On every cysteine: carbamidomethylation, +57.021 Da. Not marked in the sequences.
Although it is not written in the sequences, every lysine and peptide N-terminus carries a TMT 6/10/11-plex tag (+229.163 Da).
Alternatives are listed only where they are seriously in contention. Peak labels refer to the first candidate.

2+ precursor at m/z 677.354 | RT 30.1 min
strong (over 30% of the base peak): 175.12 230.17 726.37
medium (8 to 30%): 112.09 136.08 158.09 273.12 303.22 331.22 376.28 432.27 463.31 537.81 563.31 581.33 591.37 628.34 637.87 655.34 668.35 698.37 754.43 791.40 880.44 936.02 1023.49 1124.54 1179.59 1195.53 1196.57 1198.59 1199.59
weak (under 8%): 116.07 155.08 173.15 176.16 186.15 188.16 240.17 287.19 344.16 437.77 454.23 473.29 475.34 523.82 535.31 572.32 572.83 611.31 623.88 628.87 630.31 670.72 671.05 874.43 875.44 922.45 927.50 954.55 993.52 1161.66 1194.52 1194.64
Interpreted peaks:
- 175.12: y1 +R
- 628.34: y6
- 791.40: y7 +Y
- 922.45: y8 +M
- 1023.49: y9 +T
- 331.22: b1 +T
- 432.27: b2 +T
- 563.31: b3 +M
- 726.37: b4 +Y
- 880.44: b6 +PG
- 993.52: b7 +I
- 1179.59: b9 +AD
- 158.09: y1-NH3
- 273.12: y2-NH3
- 344.16: y3-NH3
- 611.31: y6-NH3
- 303.22: a1
- 535.31: a3
- 698.37: a4
- 668.35: p-H2O^2
- 155.08: internal PG
- 454.23: internal PGIAD
- 112.09: R-NH3 immonium
- 136.08: Y immonium
- 230.17: intact tag
Peptide matches:
  TTMYPGIADR: 99%
Termini: one end was not made by the enzyme

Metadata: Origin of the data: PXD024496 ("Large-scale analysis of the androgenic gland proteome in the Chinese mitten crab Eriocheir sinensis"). Species of origin: Eriocheir sinensis. Androgenic glands ground in liquid nitrogen, sonicated in lysis buffer, proteins digested; peptides likely fractionated and analysed by LC-MS/MS on a Q Exactive HF. enzyme=trypsin. Data were collected with HCD fragmentation on Q Exactive HF.